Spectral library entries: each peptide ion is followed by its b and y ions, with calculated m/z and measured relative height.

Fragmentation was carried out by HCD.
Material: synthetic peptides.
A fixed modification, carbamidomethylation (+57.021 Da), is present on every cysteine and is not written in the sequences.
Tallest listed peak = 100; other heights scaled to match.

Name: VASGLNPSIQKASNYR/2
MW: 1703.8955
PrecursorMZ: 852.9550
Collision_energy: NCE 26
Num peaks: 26
171.1128 5 b2
175.1190 5 y1
258.1448 5 b3
315.1663 4 b4
338.1823 2 y2
428.2504 13 b5
452.2252 4 y3
539.2573 14 y4
542.2933 26 b6
582.3120 21 y10²⁺
610.2944 19 y5
639.3461 32 b7
695.8755 7 y12²⁺
724.3862 17 y13²⁺
726.3781 2 b8
738.3893 11 y6
767.9023 51 y14²⁺
803.4208 24 y15²⁺
839.4622 5 b9
866.4479 25 y7
967.5208 2 b10
979.5320 6 y8
1066.5640 9 y9
1163.6167 100 y10
1166.6528 5 b12
1277.6597 27 y11

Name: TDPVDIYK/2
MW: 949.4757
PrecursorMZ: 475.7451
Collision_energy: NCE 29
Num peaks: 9
147.1128 5 y1
217.0819 30 b2
310.1761 8 y2
367.7078 100 y6²⁺
423.2602 6 y3
538.2871 17 y4
637.3555 12 y5
734.4083 65 y6
849.4352 2 y7

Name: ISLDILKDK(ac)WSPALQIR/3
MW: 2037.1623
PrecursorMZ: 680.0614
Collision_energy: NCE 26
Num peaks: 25
175.1190 4 y1
201.1234 23 b2
349.2214 42 y6²⁺
392.7374 13 y7²⁺
416.2616 2 y3
429.2344 16 b4
529.3456 10 y4
534.8186 2 b9²⁺
542.3184 9 b5
600.3828 4 y5
627.8583 7 b10²⁺
671.3743 14 b11²⁺
692.3908 16 y11²⁺
697.4355 100 y6
748.9328 40 y12²⁺
784.4676 44 y7
805.4749 27 y13²⁺
862.9883 68 y14²⁺
919.5303 76 y15²⁺
963.0464 89 y16²⁺
970.5469 12 y8
1068.6299 12 b9
1254.7092 6 b10
1255.6793 11 y10
1341.7413 7 b11

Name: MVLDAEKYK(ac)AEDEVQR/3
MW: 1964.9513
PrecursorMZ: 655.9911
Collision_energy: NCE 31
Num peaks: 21
175.1190 9 y1
231.1162 59 b2
303.1775 6 y2
344.2002 4 b3
402.2459 9 y3
459.2272 3 b4
531.2885 19 y4
646.3155 19 y5
654.3331 28 y10²⁺
659.3069 1 b6
718.8544 10 y11²⁺
754.3730 34 y12²⁺
775.3581 24 y6
811.8865 50 y13²⁺
846.3952 49 y7
868.4285 100 y14²⁺
917.9627 15 y15²⁺
950.4652 1 b8
1016.5007 39 y8
1179.5641 48 y9
1307.6591 7 y10

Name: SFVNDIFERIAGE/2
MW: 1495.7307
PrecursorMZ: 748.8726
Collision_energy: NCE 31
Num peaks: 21
148.0604 22 y1
205.0819 24 y2
235.1077 100 b2
276.1190 13 y3
334.1761 25 b3
448.2191 6 b4
545.3042 19 y5
554.7747 16 b9²⁺
563.2460 14 b5
611.3168 2 b10²⁺
674.3468 27 y6
675.3461 8 b12²⁺
676.3301 4 b6
821.4152 97 y7
934.4993 41 y8
1049.5262 37 y9
1108.5422 13 b9
1163.5691 73 y10
1221.6262 12 b10
1262.6376 28 y11
1292.6633 8 b11

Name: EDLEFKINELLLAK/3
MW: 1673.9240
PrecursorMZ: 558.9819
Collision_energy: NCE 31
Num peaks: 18
147.1128 29 y1
218.1499 47 y2
245.0768 31 b2
331.2340 38 y3
358.1609 7 b3
444.3181 47 y4
487.2035 2 b4
521.3370 59 y9²⁺
557.4021 25 y5
594.8712 100 y10²⁺
659.3925 42 y11²⁺
686.4447 24 y6
715.9345 41 y12²⁺
773.4480 13 y13²⁺
800.4876 62 y7
913.5717 57 y8
1041.6666 10 y9
1188.7351 2 y10

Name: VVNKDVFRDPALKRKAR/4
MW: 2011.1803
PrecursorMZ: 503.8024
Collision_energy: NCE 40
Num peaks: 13
175.1190 10 y1
199.1441 4 b2
329.7272 1 y5²⁺
374.2510 3 y3
386.2692 1 y6²⁺
470.3141 100 y8²⁺
486.3002 10 y12³⁺
524.6425 4 y13³⁺
527.8276 1 y9²⁺
567.3408 6 y14³⁺
605.3551 21 y15³⁺
638.3779 9 y16³⁺
786.4601 1 y13²⁺

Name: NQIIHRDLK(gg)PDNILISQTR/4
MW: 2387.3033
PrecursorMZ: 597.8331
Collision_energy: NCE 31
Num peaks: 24
175.1190 5 y1
243.1088 14 b2
276.1666 2 y2
302.6743 3 y5²⁺
356.1928 8 b3
404.2252 7 y3
439.2356 1 b7²⁺
469.2769 1 b4
491.2572 63 y4
520.2744 3 b12³⁺
542.9651 12 y13³⁺
557.9691 6 b13³⁺
604.3413 100 y5
606.3358 6 b5
616.8466 8 b9²⁺
717.4254 45 y6
722.8864 6 b11²⁺
779.9079 27 b12²⁺
813.9441 9 y13²⁺
836.4499 40 b13²⁺
877.4639 2 b7
892.9919 13 b14²⁺
990.5479 6 b8
1232.6858 4 b9

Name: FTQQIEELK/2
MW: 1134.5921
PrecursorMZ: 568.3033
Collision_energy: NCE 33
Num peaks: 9
147.1128 100 y1
249.1234 22 b2
260.1969 53 y2
389.2395 24 y3
518.2820 57 y4
631.3661 42 y5
759.4247 44 y6
887.4833 51 y7
988.5309 34 y8

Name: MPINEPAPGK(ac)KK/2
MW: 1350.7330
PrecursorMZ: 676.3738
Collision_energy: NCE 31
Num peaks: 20
147.1128 11 y1
229.1005 15 b2
275.2078 5 y2
342.1846 34 b3
384.2423 2 y7²⁺
456.2275 14 b4
505.7851 6 y9²⁺
562.3271 5 y10²⁺
585.2701 26 b5
599.3875 54 y5
610.8535 50 y11²⁺
670.4246 8 y6
753.3600 8 b7
767.4774 100 y7
896.5200 12 y8
907.4342 3 b9
1010.5629 51 y9
1077.5398 2 b10
1123.6470 22 y10
1220.6997 7 y11